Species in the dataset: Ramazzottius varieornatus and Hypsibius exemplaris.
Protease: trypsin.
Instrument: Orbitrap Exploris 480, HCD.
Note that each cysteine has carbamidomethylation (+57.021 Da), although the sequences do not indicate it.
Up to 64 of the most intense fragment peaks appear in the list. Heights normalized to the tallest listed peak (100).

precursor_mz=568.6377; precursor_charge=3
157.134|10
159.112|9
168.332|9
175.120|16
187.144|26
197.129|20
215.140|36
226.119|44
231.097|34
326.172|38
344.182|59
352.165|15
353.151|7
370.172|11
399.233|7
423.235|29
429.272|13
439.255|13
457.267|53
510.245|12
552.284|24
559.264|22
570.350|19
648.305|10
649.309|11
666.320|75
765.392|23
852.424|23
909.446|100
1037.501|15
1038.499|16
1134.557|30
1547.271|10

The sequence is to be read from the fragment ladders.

The precursor, m/z 568.6377 with charge state 3+, has neutral mass 1702.891 Da.

From a start of water plus a proton (19.018), the y ions read from the C-terminal end:
y1 175.120: +156.102 = R
y3 423.235: +248.115 = a gap that may be F + T (this step gives no order)
y4 552.284: +129.049 = E
y5 666.320: +114.036 = N
y6 765.392: +99.072 = V
y7 852.424: +87.032 = S
y8 909.446: +57.022 = G
y9 1037.501: +128.055 = Q
y10 1134.557: +97.056 = P
Delta (MH+ - last y): 569.34 = unidentified residues

The b-ion series, read from the N-terminus, with a start of 1.007 (one proton):
b2 215.140: +214.133 = a gap that may be L/I + T (this step gives no order)
b3 344.182: +129.042 = E
b4 457.267: +113.085 = L/I
b5 570.350: +113.083 = L/I

From these steps alone: [214.133]ELLPQGSVNE[248.115]R. Each L may be isoleucine.

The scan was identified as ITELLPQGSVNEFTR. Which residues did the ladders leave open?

IT accounts for the 214.133 gap (calc. 214.132).
FT accounts for the 248.115 gap (calc. 248.116).
Calculated mass 1702.889 Da; observed 1702.891 Da.

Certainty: very high
Assignments: 175.120 y1 | 423.235 y3 | 552.284 y4 | 666.320 y5 | 765.392 y6 | 852.424 y7 | 909.446 y8 | 1037.501 y9 | 1134.557 y10 | 215.140 b2 | 344.182 b3 | 457.267 b4 | 570.350 b5 | 510.245 y9-H2O(2+) | 559.264 y10-NH3(2+) | 197.129 b2-H2O | 326.172 b3-H2O | 439.255 b4-H2O | 187.144 a2 | 429.272 a4 | 226.119 internal-PQ | 231.097 internal-TE | 370.172 internal-PQGS | 1038.499 y9 iso1